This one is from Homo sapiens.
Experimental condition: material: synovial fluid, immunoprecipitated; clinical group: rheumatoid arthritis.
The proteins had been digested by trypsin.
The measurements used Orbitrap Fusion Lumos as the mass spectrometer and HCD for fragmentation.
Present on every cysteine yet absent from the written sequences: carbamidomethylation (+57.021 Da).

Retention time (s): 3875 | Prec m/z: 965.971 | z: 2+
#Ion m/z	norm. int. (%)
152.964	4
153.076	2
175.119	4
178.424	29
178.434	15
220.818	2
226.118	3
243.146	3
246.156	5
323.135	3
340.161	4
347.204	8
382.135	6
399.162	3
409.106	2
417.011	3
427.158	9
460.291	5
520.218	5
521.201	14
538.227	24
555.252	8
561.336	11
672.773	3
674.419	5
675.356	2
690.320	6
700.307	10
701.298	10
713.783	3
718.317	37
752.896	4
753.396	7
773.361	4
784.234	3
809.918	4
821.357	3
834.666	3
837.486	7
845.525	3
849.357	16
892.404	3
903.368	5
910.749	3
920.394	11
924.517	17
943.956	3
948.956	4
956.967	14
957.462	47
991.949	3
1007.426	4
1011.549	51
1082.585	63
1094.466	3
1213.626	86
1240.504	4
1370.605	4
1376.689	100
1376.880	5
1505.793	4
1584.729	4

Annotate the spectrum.
y1 = 175.119 | y2 = 246.156 | y3 = 347.204 | y4 = 460.291 | y5 = 561.336 | y6 = 674.419 | y7 = 837.486 | y8 = 924.517 | y9 = 1011.549 | y10 = 1082.585 | y11 = 1213.626 | y12 = 1376.689 | y13^2+ = 752.896 | y14^2+ = 809.918 | b4 = 427.158 | b5 = 555.252 | b6 = 718.317 | b7 = 849.357 | b8 = 920.394 | b9 = 1007.426 | b10 = 1094.466 | b12 = 1370.605 | b14 = 1584.729 | b5-NH3 = 538.227 | b6-H2O = 700.307 | b8-NH3 = 903.368 | b11-NH3 = 1240.504 | a4 = 399.162 | a6 = 690.320 | a7 = 821.357 | a8 = 892.404 | precursor-H2O^2+ = 956.967 | precursor-NH3^2+ = 957.462 | int(NK) = 243.146 | y13^2+ 13C = 753.396

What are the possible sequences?
* [Gln->pyro-Glu]-QSNNKYMASSYLTLTAR (very high, 99%)

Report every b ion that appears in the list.
b4, b5, b6, b7, b8, b9, b10, b12 and b14.

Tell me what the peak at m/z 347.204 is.
At m/z 347.204 the ion is y3, which denotes the last 3 residues (TAR), charge 1+.

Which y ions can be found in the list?
y1, y2, y3, y4, y5, y6, y7, y8, y9, y10, y11, y12, y13 and y14.

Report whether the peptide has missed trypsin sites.
1, after K5.